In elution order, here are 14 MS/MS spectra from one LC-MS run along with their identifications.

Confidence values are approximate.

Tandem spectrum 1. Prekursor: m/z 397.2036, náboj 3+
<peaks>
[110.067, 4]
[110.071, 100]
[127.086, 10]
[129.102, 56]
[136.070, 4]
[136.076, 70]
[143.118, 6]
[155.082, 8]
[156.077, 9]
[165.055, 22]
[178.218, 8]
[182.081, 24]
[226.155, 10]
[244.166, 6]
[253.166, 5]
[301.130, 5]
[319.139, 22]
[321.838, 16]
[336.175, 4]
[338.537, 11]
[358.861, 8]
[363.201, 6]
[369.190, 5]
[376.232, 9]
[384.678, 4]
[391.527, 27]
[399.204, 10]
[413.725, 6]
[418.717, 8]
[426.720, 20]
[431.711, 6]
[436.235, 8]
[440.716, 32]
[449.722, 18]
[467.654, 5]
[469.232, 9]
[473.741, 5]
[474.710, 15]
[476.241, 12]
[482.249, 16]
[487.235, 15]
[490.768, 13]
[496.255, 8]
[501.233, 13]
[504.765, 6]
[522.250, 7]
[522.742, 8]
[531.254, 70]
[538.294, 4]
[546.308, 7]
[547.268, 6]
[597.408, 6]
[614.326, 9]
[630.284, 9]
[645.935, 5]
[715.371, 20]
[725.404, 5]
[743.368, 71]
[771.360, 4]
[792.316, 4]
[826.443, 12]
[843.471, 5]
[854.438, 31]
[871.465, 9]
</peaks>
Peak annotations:
  182.081 y1
  319.139 y2
  792.316 y6
  474.710 y7²⁺
  531.254 y8²⁺
  871.465 b7
  436.235 b7²⁺
  504.765 b8²⁺
  301.130 y2-H2O
  522.250 y8-H2O²⁺
  522.742 y8-NH3²⁺
  363.201 b6-NH3²⁺
  854.438 b7-NH3
  496.255 b8-NH3²⁺
  843.471 a7
  391.527 precursor-NH3³⁺
  110.071 imm. H
  136.076 imm. Y
Top hit: KLREQSEHY
Assignment confidence: very high
Other candidates: none found
Neutral mass: 1188.589 Da

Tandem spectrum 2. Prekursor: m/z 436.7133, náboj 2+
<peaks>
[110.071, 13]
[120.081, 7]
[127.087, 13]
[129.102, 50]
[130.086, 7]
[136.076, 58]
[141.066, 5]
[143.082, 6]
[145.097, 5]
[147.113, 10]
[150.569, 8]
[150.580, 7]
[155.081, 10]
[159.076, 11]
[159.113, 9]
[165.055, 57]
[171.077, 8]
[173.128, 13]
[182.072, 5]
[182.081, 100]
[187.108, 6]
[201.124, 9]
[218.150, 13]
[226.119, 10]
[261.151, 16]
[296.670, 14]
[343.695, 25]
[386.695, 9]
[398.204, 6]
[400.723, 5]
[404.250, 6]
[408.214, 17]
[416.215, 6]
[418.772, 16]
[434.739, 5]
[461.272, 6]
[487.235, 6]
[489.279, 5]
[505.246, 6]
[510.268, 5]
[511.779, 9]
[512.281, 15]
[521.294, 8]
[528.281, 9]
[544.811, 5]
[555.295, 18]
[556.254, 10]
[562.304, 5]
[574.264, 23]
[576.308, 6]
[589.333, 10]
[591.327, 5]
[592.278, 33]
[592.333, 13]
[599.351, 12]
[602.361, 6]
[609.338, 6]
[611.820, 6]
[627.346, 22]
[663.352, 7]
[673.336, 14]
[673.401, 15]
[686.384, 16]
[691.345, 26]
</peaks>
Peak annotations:
  182.081 y1
  505.246 b5
  592.278 b6
  691.345 b7
  487.235 b5-H2O
  528.281 b6-CH4SO
  574.264 b6-H2O
  627.346 b7-CH4SO
  673.336 b7-H2O
  663.352 a7
  136.076 imm. Y
Top hit: KM(+15.99)AGTSVY
Assignment confidence: high
Other candidates: none found
Neutral mass: 871.412 Da

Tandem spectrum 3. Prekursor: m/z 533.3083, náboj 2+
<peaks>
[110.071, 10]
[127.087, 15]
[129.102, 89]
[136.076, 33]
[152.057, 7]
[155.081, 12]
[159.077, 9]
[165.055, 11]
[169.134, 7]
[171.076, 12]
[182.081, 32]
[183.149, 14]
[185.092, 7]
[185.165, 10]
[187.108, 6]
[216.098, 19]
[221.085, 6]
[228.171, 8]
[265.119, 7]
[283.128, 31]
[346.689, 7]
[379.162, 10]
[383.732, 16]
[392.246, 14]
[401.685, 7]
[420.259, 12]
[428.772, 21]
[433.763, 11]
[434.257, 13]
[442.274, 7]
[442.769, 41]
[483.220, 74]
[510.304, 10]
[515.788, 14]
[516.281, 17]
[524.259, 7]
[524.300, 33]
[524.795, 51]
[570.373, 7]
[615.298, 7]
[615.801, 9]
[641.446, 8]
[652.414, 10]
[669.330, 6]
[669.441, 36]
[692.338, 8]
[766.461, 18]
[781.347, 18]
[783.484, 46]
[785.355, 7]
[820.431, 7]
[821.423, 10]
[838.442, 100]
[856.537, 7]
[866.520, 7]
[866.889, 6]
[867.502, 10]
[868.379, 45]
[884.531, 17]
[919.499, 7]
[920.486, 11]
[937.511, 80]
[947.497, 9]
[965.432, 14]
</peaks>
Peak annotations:
  182.081 y1
  283.128 y2
  838.442 y7
  937.511 y8
  228.171 b2
  570.373 b5
  669.441 b6
  783.484 b7
  392.246 b7²⁺
  884.531 b8
  442.769 b8²⁺
  265.119 y2-H2O
  379.162 y3-H2O
  820.431 y7-H2O
  821.423 y7-NH3
  919.499 y8-H2O
  920.486 y8-NH3
  652.414 b6-NH3
  766.461 b7-NH3
  383.732 b7-NH3²⁺
  866.520 b8-H2O
  867.502 b8-NH3
  433.763 b8-H2O²⁺
  434.257 b8-NH3²⁺
  641.446 a6
  856.537 a8
  524.300 precursor-H2O²⁺
  524.795 precursor-NH3²⁺
  187.108 internal-VS
  216.098 internal-NT
  442.274 internal-VSRV
  136.076 imm. Y
Top hit: KVSRVVNTY
Assignment confidence: very high
Other candidates: none found
Neutral mass: 1064.602 Da

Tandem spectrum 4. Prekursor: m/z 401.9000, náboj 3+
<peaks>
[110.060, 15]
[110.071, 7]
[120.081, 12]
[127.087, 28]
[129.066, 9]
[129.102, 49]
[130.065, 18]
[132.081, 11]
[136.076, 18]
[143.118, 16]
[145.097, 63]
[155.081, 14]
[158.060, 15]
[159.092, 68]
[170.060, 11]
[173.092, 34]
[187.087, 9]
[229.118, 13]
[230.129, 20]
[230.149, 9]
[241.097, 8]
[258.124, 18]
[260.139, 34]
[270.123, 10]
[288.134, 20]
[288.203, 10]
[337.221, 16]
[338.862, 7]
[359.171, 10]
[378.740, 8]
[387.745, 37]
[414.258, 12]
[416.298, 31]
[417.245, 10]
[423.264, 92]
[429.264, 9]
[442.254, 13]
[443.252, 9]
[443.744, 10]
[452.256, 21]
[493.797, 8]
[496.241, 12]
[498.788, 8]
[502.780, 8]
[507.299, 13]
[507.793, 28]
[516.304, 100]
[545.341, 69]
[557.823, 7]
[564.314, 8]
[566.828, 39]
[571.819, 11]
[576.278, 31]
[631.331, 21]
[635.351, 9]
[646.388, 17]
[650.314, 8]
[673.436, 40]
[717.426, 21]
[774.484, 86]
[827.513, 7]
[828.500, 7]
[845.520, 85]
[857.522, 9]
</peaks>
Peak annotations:
  416.298 y3
  545.341 y4
  673.436 y5
  337.221 y5²⁺
  774.484 y6
  387.745 y6²⁺
  845.520 y7
  423.264 y7²⁺
  516.304 y8²⁺
  566.828 y9²⁺
  173.092 b2
  359.171 b3
  129.102 y1-H2O
  378.740 y6-H2O²⁺
  827.513 y7-H2O
  828.500 y7-NH3
  414.258 y7-H2O²⁺
  507.299 y8-H2O²⁺
  507.793 y8-NH3²⁺
  557.823 y9-H2O²⁺
  155.081 b2-H2O
  145.097 a2
  230.129 internal-WA-CO
  230.149 internal-TK
  258.124 internal-WA
  260.139 internal-TW-CO
  270.123 internal-TW-H2O
  288.134 internal-TW
  159.092 imm. W
Top hit: ATWATKELRK
Assignment confidence: very high
Other candidates: none found
Neutral mass: 1202.678 Da

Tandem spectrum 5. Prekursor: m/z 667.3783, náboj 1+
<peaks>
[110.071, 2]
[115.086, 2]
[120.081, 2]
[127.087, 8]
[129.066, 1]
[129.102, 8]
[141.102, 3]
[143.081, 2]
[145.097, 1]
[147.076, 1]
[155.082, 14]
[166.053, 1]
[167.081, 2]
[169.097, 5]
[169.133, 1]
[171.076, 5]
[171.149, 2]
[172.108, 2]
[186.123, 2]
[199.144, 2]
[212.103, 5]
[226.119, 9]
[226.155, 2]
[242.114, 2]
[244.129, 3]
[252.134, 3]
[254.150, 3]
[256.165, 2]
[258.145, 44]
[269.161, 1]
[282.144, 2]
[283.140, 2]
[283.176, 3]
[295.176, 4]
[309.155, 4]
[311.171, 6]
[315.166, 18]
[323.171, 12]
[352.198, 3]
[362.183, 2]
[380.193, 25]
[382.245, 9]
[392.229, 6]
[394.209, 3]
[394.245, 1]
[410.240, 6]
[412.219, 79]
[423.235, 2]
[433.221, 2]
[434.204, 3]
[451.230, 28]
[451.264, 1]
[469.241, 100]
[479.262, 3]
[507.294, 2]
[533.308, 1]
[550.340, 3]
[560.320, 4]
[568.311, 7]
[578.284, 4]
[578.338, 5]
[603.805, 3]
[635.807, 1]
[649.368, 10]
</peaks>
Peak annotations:
  258.145 y3
  315.166 y4
  412.219 y5
  469.241 y6
  568.311 y7
  199.144 b2
  256.165 b3
  410.240 b5
  507.294 b6
  143.081 y2-H2O
  392.229 b5-H2O
  560.320 b7-H2O
  171.149 a2
  382.245 a5
  649.368 precursor-H2O
  127.087 internal-GP-CO
  141.102 internal-PA-CO
  155.082 internal-GP
  169.097 internal-PA
  212.103 internal-GPG
  226.119 internal-GPA
  252.134 internal-PGP
  254.150 internal-VGP
  309.155 internal-GPGP
  311.171 internal-VGPG
  323.171 internal-PGPA
Top hit: VVGPGPAA
Assignment confidence: very high
Other candidates: none found
Neutral mass: 666.371 Da

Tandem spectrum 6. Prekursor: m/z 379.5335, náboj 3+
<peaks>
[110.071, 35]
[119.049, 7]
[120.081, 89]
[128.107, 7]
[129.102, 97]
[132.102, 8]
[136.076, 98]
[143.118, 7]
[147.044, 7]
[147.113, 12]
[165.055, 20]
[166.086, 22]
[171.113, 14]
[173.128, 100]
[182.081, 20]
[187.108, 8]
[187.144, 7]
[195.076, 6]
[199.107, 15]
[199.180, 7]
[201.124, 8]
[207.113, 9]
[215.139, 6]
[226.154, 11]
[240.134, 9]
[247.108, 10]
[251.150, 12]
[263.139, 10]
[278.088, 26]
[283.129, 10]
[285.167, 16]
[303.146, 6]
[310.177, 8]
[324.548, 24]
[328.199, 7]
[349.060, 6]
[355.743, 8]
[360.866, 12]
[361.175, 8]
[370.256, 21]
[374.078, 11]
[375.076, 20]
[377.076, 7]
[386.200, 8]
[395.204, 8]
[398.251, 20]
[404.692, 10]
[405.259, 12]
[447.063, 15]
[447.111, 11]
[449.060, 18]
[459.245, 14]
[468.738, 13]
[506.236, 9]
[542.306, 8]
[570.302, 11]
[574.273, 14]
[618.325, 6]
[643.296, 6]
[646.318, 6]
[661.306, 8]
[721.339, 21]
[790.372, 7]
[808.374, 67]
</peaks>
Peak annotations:
  166.086 y1
  303.146 y2
  459.245 y3
  574.273 y4
  721.339 y5
  361.175 y5²⁺
  808.374 y6
  404.692 y6²⁺
  468.738 y7²⁺
  201.124 b2
  173.128 a2
  506.236 internal-SFDR
  110.071 imm. H
  120.081 imm. F
Top hit: SIKSFDRHF
Assignment confidence: very high
Other candidates: none found
Neutral mass: 1135.579 Da

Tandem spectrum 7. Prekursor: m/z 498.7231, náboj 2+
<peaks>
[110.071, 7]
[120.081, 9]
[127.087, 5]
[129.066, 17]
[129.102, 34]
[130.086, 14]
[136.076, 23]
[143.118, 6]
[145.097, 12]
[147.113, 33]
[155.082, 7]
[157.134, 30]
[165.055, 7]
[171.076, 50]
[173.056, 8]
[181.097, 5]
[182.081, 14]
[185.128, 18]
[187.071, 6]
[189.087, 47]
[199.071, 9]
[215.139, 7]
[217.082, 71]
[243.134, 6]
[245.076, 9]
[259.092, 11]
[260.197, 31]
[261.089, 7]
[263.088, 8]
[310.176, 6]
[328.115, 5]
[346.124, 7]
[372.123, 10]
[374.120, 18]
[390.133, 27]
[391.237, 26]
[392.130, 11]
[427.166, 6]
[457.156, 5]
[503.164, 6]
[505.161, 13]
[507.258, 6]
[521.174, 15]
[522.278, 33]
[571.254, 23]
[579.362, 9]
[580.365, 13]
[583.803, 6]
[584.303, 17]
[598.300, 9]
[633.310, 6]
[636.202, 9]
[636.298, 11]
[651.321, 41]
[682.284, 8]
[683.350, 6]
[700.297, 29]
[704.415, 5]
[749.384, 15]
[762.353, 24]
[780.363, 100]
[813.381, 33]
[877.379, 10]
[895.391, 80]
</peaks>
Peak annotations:
  147.113 y1
  260.197 y2
  391.237 y3
  522.278 y4
  651.321 y5
  780.363 y6
  895.391 y7
  217.082 b2
  346.124 b3
  129.102 y1-H2O
  130.086 y1-NH3
  633.310 y5-H2O
  762.353 y6-H2O
  877.379 y7-H2O
  199.071 b2-H2O
  328.115 b3-H2O
  457.156 b4-H2O
  189.087 a2
  245.076 internal-DE
  259.092 internal-EE
  261.089 internal-EM
  263.088 internal-MM
  372.123 internal-EEM-H2O
  374.120 internal-DEE
  390.133 internal-EEM
  392.130 internal-EMM
  505.161 internal-DEEM
  521.174 internal-EEMM
Top hit: TDEEMMIK
Assignment confidence: very high
Other candidates: none found
Neutral mass: 995.432 Da

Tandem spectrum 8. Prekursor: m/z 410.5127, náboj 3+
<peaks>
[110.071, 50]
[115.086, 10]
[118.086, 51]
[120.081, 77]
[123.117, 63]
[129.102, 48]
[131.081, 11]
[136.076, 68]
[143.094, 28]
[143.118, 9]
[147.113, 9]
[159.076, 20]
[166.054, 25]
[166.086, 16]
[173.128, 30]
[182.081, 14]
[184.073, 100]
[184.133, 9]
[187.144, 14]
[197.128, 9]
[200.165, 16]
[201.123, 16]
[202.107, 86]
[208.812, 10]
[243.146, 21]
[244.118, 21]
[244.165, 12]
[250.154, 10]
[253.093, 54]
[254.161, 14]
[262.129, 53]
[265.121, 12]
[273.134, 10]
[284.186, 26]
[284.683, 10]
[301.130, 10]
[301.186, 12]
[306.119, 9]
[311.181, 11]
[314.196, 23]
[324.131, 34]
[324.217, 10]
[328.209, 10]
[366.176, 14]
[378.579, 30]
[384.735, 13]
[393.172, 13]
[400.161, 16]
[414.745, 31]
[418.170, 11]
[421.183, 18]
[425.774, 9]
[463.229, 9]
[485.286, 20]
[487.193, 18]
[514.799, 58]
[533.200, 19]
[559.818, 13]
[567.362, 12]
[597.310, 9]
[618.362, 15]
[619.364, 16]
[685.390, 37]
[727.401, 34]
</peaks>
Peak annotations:
  418.170 y3
  533.200 y4
  324.131 b3
  487.193 b4
  400.161 y3-H2O
  306.119 b3-H2O
  159.076 a2
  366.176 internal-LDH
  463.229 internal-PLDH
  110.071 imm. H
  120.081 imm. F
  136.076 imm. Y
Top hit: GEHYPLDHFD
Assignment confidence: high
Other candidates: none found
Neutral mass: 1228.516 Da

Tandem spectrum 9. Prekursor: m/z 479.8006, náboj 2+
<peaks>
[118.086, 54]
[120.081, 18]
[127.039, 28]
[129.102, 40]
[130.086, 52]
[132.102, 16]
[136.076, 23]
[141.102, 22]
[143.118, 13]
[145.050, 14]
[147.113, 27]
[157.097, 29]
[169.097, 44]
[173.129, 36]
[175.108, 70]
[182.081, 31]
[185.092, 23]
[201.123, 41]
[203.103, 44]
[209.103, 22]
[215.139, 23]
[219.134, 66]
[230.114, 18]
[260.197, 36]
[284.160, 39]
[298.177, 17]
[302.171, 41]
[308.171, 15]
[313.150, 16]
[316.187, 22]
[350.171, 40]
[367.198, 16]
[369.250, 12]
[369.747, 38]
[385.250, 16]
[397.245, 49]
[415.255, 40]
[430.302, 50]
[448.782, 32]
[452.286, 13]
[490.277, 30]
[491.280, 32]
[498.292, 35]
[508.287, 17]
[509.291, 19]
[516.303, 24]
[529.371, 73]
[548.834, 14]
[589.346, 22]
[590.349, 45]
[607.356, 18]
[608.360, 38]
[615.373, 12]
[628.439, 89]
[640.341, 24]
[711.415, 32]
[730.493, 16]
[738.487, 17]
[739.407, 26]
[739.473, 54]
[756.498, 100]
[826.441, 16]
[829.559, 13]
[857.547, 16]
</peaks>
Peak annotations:
  147.113 y1
  260.197 y2
  430.302 y4
  529.371 y5
  628.439 y6
  756.498 y7
  857.547 y8
  203.103 b2
  129.102 y1-H2O
  130.086 y1-NH3
  739.473 y7-NH3
  185.092 b2-H2O
  313.150 b3-H2O
  175.108 a2
  369.250 internal-VVGI
Top hit: TTQVVGILK
Assignment confidence: very high
Other candidates: none found
Neutral mass: 957.587 Da

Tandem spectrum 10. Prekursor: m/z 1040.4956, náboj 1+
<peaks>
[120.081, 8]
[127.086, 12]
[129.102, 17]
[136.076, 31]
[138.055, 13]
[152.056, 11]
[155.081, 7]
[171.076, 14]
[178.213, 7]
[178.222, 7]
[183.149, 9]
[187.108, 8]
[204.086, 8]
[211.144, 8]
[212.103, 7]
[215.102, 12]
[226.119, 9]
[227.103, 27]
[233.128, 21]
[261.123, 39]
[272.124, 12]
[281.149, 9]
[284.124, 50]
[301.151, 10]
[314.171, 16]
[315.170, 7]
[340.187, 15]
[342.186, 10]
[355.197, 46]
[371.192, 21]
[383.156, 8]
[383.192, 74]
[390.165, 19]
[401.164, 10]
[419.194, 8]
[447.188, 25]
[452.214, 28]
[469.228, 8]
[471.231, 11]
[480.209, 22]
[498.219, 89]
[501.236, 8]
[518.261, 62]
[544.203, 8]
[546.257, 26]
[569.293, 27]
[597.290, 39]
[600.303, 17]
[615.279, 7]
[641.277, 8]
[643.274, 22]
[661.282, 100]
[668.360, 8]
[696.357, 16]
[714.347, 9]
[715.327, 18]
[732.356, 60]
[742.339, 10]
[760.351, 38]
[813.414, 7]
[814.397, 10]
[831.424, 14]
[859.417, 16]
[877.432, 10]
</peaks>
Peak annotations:
  281.149 y2
  877.432 y8
  261.123 b2
  390.165 b3
  447.188 b4
  546.257 b5
  661.282 b6
  760.351 b7
  859.417 b8
  643.274 b6-H2O
  742.339 b7-H2O
  233.128 a2
  419.194 a4
  518.261 a5
  732.356 a7
  831.424 a8
  272.124 internal-GVD
  284.124 internal-PEG
  314.171 internal-VDV
  371.192 internal-GVDV
  383.192 internal-PEGV
  401.164 internal-EGVD
  498.219 internal-PEGVD
  597.290 internal-PEGVDV
  136.076 imm. Y
Top hit: YPEGVDVVY
Assignment confidence: very high
Other candidates: none found
Neutral mass: 1039.488 Da

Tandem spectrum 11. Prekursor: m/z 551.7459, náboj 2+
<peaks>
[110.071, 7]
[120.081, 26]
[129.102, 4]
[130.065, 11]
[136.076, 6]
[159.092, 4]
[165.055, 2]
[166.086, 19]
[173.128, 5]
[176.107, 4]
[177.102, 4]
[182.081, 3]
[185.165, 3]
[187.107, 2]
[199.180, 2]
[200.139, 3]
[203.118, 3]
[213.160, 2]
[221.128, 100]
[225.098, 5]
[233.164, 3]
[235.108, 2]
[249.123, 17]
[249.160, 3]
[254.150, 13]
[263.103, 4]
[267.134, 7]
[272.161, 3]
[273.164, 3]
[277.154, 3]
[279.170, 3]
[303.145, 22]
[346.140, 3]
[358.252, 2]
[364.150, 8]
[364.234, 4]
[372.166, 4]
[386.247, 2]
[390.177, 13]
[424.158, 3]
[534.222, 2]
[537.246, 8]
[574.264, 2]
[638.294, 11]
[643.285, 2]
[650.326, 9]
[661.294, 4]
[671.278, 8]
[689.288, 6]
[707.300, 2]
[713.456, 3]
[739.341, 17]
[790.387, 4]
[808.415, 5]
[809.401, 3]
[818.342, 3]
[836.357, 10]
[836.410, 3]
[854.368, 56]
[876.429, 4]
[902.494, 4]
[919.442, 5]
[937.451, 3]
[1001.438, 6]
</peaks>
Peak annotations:
  166.086 y1
  303.145 y2
  390.177 y3
  537.246 y4
  638.294 y5
  739.341 y6
  854.368 y7
  1001.438 y8
  249.123 b2
  364.150 b3
  372.166 y3-H2O
  836.357 y7-H2O
  346.140 b3-H2O
  221.128 a2
  225.098 internal-SH
  235.108 internal-FS
  263.103 internal-FD
  110.071 imm. H
  120.081 imm. F
Top hit: TFDTTFSHF
Assignment confidence: very high
Other candidates: none found
Neutral mass: 1101.477 Da

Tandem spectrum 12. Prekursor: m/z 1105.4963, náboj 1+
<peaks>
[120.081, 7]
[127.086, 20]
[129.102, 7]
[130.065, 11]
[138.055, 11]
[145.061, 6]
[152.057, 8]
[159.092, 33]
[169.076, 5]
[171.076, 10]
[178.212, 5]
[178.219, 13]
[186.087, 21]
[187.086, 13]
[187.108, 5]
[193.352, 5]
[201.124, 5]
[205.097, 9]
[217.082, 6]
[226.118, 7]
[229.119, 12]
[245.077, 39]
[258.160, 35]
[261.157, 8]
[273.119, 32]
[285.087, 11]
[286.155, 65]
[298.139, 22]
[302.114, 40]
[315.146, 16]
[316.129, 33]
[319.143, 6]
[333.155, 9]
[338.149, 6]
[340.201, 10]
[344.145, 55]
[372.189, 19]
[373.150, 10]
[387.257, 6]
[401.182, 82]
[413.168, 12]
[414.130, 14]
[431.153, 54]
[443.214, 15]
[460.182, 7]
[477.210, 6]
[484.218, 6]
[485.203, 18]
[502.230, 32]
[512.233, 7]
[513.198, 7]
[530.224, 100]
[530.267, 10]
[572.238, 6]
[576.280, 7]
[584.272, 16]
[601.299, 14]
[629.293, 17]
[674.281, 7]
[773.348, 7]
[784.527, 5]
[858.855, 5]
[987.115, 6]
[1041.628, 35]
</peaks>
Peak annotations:
  205.097 y1
  333.155 y2
  477.210 y4
  576.280 y5
  286.155 b2
  401.182 b3
  530.224 b4
  629.293 b5
  773.348 b7
  187.086 y1-H2O
  315.146 y2-H2O
  460.182 y4-NH3
  258.160 a2
  502.230 a4
  601.299 a5
  273.119 internal-SGQ
  344.145 internal-DEV
  372.189 internal-VSGQ
  431.153 internal-WDE
  159.092 imm. W
Top hit: VWDEVSGQW
Assignment confidence: very high
Other candidates: none found
Neutral mass: 1104.489 Da

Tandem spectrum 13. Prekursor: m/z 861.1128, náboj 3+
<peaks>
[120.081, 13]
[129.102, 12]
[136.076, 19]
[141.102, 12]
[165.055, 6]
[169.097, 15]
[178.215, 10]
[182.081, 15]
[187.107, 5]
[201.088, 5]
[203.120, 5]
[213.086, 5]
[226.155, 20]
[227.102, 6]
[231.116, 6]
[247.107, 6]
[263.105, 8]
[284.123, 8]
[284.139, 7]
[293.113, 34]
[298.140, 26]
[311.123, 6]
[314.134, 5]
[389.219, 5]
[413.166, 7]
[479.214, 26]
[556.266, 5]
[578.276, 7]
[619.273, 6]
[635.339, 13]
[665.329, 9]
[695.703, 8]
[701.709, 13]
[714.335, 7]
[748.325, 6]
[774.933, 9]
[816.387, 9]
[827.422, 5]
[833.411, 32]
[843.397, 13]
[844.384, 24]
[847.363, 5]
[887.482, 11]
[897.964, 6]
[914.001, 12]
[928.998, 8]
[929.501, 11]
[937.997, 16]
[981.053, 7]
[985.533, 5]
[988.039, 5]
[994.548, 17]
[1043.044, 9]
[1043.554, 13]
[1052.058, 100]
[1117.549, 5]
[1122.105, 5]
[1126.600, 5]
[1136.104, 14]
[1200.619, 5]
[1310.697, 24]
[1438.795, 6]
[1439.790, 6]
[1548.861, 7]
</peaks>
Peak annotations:
  182.081 y1
  311.123 y2
  479.214 y4
  665.329 b5
  887.482 b15²⁺
  937.997 b16²⁺
  994.548 b17²⁺
  1052.058 b18²⁺
  1136.104 b20²⁺
  1200.619 b21²⁺
  293.113 y2-H2O
  928.998 b16-H2O²⁺
  985.533 b17-H2O²⁺
  1043.044 b18-H2O²⁺
  1043.554 b18-NH3²⁺
  141.102 internal-PA-CO
  169.097 internal-PA
  201.088 internal-AE
  213.086 internal-DP
  226.155 internal-PK
  227.102 internal-PE
  284.123 internal-DPA
  298.140 internal-PAE
  389.219 internal-PKY
  413.166 internal-DPAE
  120.081 imm. F
  136.076 imm. Y
  929.501 b16-H2O²⁺+i
Top hit: (+42.01)-SFPKYKPSSLRTLPETLDPAEY
Assignment confidence: high
Other candidates: none found
Neutral mass: 2580.317 Da

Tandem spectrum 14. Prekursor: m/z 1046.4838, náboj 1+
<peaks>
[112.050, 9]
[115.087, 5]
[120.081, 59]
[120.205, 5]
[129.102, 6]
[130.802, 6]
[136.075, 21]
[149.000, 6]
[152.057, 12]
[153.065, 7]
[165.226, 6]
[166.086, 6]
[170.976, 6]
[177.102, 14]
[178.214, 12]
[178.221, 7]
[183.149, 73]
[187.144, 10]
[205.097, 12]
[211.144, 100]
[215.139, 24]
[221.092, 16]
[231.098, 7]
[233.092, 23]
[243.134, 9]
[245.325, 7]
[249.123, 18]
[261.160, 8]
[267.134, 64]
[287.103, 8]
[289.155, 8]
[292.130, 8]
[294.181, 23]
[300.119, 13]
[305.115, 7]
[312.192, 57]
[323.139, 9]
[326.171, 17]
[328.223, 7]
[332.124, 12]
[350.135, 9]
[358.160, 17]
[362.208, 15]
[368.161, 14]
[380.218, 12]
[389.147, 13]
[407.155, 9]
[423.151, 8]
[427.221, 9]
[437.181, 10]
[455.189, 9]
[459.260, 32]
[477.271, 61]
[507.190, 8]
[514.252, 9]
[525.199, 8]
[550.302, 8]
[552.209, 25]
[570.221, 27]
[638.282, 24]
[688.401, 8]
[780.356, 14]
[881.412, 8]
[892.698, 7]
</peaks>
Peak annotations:
  166.086 y1
  267.134 y2
  380.218 y3
  477.271 y4
  221.092 b2
  368.161 b3
  455.189 b4
  570.221 b5
  780.356 b7
  881.412 b8
  249.123 y2-H2O
  362.208 y3-H2O
  459.260 y4-H2O
  437.181 b4-H2O
  552.209 b5-H2O
  292.130 internal-GFS
  294.181 internal-PLT-H2O
  300.119 internal-SDP
  312.192 internal-PLT
  326.171 internal-DPL
  332.124 internal-FSD-H2O
  350.135 internal-FSD
  407.155 internal-GFSD
  427.221 internal-DPLT
  120.081 imm. F
  136.075 imm. Y
Top hit: YGFSDPLTF
Assignment confidence: very high
Other candidates: none found
Neutral mass: 1045.477 Da

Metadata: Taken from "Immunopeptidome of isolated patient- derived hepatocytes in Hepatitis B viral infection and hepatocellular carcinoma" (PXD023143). Sample source (organism): Homo sapiens. Recorded for this sample: extract: HLA-I bound peptides (immunoprecipitation). The peptides under study were measured in the absence of a protease digestion step. Run on Orbitrap Fusion Lumos, fragmented with HCD.